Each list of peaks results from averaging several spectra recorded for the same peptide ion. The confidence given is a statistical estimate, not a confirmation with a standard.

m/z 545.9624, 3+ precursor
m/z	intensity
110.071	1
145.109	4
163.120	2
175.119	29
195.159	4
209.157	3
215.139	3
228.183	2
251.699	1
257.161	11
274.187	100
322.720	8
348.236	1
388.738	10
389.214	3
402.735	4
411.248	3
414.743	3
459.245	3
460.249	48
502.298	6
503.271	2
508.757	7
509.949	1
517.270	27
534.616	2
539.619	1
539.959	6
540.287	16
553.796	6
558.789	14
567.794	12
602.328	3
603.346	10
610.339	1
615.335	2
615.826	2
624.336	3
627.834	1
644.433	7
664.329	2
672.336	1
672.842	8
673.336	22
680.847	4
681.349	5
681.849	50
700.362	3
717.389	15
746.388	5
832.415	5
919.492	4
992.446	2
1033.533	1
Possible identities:
1. [iTRAQ4plex]-K[iTRAQ4plex]INC[Carbamidomethyl]DNTLDVR [0.99]
Elemental formula: C62[13C]6H118N20[15N]2O22S
Monoisotopic mass: 1634.8654 Da
Intensity explained: 87%
Backbone bonds with an ion: 9 of 10
Fragment matches:
* 274.187 = y2
* 681.849 = b9++
* 460.249 = b5++
* 175.119 = y1
* 517.270 = b6++
* 673.336 = b9-NH3++
* 540.287 = p-NH3+++
* 717.389 = y6
* 558.789 = b7-H2O++
* 567.794 = b7++
* 257.161 = y2-NH3
* 603.346 = y5
* 322.720 = b3++
* 672.842 = b9-H2O++
* 644.433 = b3
* 508.757 = b6-NH3++
* 539.959 = p-H2O+++
* 502.298 = y4
* 832.415 = y7
* 145.109 = tag ion
* 919.492 = b5
* 402.735 = b4++
* 209.157 = b1++
* 389.214 = y3
* 215.139 = int. TL
* 700.362 = y6-NH3
* 624.336 = b8++
* 615.335 = b8-H2O++
* 992.446 = y8
* 615.826 = b8-NH3++
* 1033.533 = b6

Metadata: Sample source (organism): Plasmodium falciparum. Acquired with HCD fragmentation.